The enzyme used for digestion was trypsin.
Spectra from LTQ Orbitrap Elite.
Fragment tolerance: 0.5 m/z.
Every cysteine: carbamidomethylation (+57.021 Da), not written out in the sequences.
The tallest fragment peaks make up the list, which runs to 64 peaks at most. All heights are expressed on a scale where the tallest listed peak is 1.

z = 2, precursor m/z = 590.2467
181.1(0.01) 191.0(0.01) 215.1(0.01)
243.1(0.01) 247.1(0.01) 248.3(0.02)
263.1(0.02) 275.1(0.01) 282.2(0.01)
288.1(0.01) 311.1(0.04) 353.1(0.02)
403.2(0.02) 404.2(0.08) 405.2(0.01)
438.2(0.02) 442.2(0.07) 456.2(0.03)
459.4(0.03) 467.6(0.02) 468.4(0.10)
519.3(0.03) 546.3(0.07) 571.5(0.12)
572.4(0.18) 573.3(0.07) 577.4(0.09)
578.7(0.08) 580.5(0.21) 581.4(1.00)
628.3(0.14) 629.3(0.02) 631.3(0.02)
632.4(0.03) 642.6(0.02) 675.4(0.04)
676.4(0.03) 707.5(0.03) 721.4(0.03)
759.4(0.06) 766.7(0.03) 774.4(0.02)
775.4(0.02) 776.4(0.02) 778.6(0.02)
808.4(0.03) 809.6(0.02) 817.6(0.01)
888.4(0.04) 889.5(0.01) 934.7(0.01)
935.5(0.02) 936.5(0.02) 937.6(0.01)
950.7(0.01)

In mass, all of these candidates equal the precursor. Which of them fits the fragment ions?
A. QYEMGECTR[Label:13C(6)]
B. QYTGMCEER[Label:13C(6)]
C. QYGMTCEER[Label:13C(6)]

A (QYEMGECTR[Label:13C(6)]).

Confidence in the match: confident, 99%
Interpreted peaks:
  282.2 y2
  403.2 b3-H2O
  404.2 b3-NH3
  405.2 b3-NH3 isotope
  442.2 y3
  581.4 prec-H2O++
  628.3 y5
  629.3 y5 isotope
  721.4 b6-NH3
  759.4 y6
  888.4 y7
  889.5 y7 isotope